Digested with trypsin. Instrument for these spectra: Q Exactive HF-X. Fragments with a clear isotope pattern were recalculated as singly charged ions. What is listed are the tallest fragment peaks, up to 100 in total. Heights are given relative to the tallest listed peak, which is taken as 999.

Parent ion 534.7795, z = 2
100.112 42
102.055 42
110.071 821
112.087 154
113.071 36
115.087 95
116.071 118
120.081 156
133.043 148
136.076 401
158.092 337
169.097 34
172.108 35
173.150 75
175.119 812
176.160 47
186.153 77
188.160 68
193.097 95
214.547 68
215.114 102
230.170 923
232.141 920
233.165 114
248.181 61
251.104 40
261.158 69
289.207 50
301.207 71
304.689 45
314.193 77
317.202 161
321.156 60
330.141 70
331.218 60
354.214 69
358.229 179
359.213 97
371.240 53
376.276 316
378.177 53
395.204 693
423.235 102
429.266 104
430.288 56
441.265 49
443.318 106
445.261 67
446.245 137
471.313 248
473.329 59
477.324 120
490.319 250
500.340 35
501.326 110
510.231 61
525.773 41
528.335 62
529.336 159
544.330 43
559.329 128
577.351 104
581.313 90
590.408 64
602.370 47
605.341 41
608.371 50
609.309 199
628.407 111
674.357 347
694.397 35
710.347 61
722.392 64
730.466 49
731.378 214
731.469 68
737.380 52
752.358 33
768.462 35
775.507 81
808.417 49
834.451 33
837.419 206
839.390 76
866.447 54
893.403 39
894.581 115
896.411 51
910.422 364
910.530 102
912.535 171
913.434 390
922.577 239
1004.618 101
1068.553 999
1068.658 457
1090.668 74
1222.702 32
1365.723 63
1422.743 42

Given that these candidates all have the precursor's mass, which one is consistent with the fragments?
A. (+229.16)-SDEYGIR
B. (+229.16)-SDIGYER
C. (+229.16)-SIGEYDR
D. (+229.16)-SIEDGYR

D - (+229.16)-SIEDGYR. Count the b and y ions that match: 3 for A, 3 for B, 4 for C and 9 for D.

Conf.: 0.98
Peak labels: 102.055 is Imm-E, 112.087 is Imm-R-NH3, 136.076 is Imm-Y, 158.092 is y1-NH3+, 175.119 is y1+, 230.170 is tag ion, 289.207 is a1+, 317.202 is b1+, 321.156 is y2-NH3+, 378.177 is y3-NH3+, 395.204 is y3+, 430.288 is b2+, 510.231 is y4+, 525.773 is parent-H2O++, 559.329 is b3+, 674.357 is b4+, 731.378 is b5+, 752.358 is y6+, 1068.553 is parent+